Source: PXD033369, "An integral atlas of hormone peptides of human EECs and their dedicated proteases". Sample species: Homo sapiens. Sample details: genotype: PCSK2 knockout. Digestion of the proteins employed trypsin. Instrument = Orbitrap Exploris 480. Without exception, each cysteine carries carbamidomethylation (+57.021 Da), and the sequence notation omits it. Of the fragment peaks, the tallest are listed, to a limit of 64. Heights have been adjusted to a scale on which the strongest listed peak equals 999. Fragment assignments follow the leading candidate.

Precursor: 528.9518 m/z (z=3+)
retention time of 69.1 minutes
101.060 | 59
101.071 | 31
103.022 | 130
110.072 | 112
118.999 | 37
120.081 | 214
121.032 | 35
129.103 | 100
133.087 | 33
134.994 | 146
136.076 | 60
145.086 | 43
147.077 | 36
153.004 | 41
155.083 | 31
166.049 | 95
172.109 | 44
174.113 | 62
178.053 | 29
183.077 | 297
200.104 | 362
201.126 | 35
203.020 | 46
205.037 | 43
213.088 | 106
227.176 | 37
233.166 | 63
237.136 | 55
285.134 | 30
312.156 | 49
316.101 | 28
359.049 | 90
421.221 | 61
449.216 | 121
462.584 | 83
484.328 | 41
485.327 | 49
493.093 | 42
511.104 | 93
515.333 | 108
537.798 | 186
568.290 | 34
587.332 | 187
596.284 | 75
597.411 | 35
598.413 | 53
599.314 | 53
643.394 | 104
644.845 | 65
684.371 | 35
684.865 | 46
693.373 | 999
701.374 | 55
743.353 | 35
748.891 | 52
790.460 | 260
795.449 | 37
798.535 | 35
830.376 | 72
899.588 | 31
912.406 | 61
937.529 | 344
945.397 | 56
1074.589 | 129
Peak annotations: 515.333 [y5], 643.394 [y6], 790.460 [y7], 937.529 [y8], 1074.589 [y9], 537.798 [y9++], 587.332 [y10++], 644.845 [y11++], 693.373 [y12++], 462.584 [y12+++], 200.104 [b2], 684.371 [y12-H2O++], 684.865 [y12-NH3++], 748.891 [y13-NH3++], 183.077 [b2-NH3], 172.109 [a2], 213.088 [internal PD], 237.136 [internal VH], 285.134 [internal HF], 312.156 [internal PDV], 449.216 [internal PDVH], 596.284 [internal PDVHF], 743.353 [internal PDVHFF], 101.071 [imm. Q], 110.072 [imm. H], 120.081 [imm. F]
Leading candidate: AQPDVHFFQGLRLG (firm)
Formula: C73H109N21O19
Monoisotopic mass: 1583.8209 Da
Matched intensity: 66%
Bonds covered: 8 of 13
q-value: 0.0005
From protein: Epidermal growth factor receptor kinase substrate 8-like protein 1 (EPS8L1, Q8TE68)
Protein positions: 130-143
Measured neutral mass: 1583.834 Da
Termini: one end was not made by the enzyme
Order not fixed by the main ion series: A1-Q2, G10-G14